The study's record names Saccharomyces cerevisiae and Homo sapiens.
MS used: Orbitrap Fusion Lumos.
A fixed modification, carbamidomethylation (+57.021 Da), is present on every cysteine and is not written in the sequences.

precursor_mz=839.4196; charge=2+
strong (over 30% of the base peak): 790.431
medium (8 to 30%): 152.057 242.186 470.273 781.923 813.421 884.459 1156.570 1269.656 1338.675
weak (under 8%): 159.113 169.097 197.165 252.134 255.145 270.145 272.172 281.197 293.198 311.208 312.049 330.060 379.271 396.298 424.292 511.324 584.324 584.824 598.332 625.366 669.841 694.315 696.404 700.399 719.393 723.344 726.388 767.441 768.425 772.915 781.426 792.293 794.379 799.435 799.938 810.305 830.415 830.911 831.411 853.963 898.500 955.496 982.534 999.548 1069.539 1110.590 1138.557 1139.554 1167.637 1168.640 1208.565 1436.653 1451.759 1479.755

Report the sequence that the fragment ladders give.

The precursor m/z of 839.4196 at charge 2+ translates to a neutral mass of 1676.825 Da.

The y series is read from the C-terminus and starts from water plus a proton (19.018):
y2 272.172: +253.154 = a gap that may be P + R (this step gives no order)
y4 470.273: +198.101 = a gap that may be P + T (this step gives no order)
y5 598.332: +128.059 = Q
y6 726.388: +128.056 = Q
y7 813.421: +87.033 = S
y8 884.459: +71.038 = A
y9 955.496: +71.037 = A
y10 1069.539: +114.043 = N
y11 1156.570: +87.031 = S
y12 1269.656: +113.086 = L/I
y13 1436.653: +166.997 = S(+79.97)
Subtracting the last y ion from MH+: 241.18 = a gap that may be K + L/I (this step gives no order)

b ions read from the N-terminal end; the starting point is a proton (1.007):
b2 242.186: +241.179 = a gap that may be K + L/I (this step gives no order)
b? 723.344: +481.158 = an unassigned stretch
b? 794.379: +71.035 = A
b? 1208.565: +414.186 = an unassigned stretch

These steps get as far as [gap 241.179]S(+79.97)LSNAASQQ[gap 198.101][gap 253.154], leaving the gaps open. I and L are not distinguished.

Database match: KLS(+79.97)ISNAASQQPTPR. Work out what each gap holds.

KL accounts for the 241.179 gap (calc. 241.179).
PT accounts for the 198.101 gap (calc. 198.100).
PR accounts for the 253.154 gap (calc. 253.154).
Peptide mass: 1676.825 Da (calculated).

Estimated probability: 0.99
Fragment ions:
mz,ion
272.17,y2 +PR
470.27,y4 +PT
598.33,y5 +Q
726.39,y6 +Q
813.42,y7 +S
884.46,y8 +A
955.50,y9 +A
1069.54,y10 +N
1156.57,y11 +S
1269.66,y12 +I
1436.65,y13 +S(+79.97)
242.19,b2 +KL
723.34,b6
794.38,b7 +A
1208.57,b11
255.15,y2-NH3
1138.56,y11-H2O
1139.55,y11-NH3
1338.68,y13-H3PO4
669.84,y13-H3PO4^2
1451.76,y14-H3PO4
311.21,b3-H3PO4
424.29,b4-H3PO4
511.32,b5-H3PO4
625.37,b6-H3PO4
696.40,b7-H3PO4
767.44,b8-H3PO4
982.53,b10-H3PO4
1110.59,b11-H3PO4
790.43,p-H3PO4^2
830.42,p-H2O^2
830.91,p-NH3^2
831.41,p-NH3^2 13C